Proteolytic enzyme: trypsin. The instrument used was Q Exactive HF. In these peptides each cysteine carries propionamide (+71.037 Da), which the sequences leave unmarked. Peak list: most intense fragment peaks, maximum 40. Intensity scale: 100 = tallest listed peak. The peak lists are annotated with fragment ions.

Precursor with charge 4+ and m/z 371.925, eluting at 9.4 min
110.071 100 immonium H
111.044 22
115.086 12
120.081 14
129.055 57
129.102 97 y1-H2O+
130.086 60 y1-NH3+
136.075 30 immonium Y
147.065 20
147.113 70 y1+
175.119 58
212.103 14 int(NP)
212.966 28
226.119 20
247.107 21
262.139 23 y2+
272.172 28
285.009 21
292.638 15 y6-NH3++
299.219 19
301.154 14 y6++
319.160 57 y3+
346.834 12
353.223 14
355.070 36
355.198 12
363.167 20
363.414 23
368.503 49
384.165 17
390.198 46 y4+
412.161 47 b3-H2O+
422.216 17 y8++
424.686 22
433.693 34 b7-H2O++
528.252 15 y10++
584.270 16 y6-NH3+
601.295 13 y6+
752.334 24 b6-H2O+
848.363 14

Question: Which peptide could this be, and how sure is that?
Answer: EYHPDKNPNAGDK
Chance of being right: 0.99

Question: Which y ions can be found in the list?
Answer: y1, y2, y3, y4, y6, y8 and y10.

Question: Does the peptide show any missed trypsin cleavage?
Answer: 1; cleavage was missed after K6.